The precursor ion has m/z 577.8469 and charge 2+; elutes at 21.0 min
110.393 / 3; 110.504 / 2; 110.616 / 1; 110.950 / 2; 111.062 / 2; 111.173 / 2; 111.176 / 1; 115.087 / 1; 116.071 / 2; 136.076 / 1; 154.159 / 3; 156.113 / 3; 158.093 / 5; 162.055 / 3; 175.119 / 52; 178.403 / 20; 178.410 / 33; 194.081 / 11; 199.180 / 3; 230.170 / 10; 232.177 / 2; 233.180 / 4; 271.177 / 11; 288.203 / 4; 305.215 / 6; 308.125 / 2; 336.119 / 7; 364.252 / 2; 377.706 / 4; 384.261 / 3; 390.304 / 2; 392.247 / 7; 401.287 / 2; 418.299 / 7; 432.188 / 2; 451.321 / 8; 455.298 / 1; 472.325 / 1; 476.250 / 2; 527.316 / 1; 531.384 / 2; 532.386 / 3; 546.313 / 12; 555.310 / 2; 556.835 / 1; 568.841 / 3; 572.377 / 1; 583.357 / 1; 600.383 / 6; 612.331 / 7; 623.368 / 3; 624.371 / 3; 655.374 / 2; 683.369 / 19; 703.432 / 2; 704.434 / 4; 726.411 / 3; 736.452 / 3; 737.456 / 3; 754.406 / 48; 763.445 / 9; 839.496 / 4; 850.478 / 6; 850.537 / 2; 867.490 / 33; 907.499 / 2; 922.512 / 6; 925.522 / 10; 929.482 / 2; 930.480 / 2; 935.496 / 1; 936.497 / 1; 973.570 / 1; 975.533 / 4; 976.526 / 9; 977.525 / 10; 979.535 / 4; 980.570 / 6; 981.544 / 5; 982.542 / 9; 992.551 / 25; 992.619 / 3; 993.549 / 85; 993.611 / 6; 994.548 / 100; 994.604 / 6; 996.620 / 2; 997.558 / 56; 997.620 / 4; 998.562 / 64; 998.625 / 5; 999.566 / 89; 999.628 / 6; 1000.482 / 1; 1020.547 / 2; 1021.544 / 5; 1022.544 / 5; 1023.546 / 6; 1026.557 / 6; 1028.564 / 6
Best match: [TMTpro]-SYGAALLR, 99%
Modified residues: a TMTpro tag on the N-terminus
Molecular formula: C46[13C]7H88N12[15N]2O14
Calculated mass: 1153.6780 Da
Precursor mass error: +1.1 ppm
Explained intensity: 25%
Bonds covered: 7 of 7
From protein: Armadillo repeat-containing protein 5 (ARMC5, Q96C12)
Residues: 586-593
Protein's organism: Homo sapiens
Observed mass: 1153.679 Da
Residues the ladder does not order: none
Annotated peaks:
* 136.076 = imm. Y
* 158.093 = y1-NH3+
* 175.119 = y1+
* 271.177 = y2-NH3+
* 288.203 = y2+
* 305.215 = whole tag
* 364.252 = a1+
* 384.261 = y3-NH3+
* 392.247 = b1+
* 401.287 = y3+
* 455.298 = y4-NH3+
* 472.325 = y4+
* 527.316 = a2+
* 555.310 = b2+
* 568.841 = precursor-H2O++
* 583.357 = y6-NH3+
* 600.383 = y6+
* 612.331 = b3+
* 655.374 = a4+
* 683.369 = b4+
* 726.411 = a5+
* 754.406 = b5+
* 763.445 = y7+
* 839.496 = a6+
* 867.490 = b6+
* 980.570 = b7+

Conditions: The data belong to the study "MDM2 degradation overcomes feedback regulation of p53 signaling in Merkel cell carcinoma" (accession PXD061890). organism=Homo sapiens. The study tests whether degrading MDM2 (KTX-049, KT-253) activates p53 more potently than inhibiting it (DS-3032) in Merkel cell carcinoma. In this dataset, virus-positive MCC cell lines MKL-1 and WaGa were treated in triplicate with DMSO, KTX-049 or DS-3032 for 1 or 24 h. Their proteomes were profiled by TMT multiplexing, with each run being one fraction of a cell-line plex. Cleaved with trypsin. Instrument = Orbitrap Fusion Lumos; fragmentation = HCD.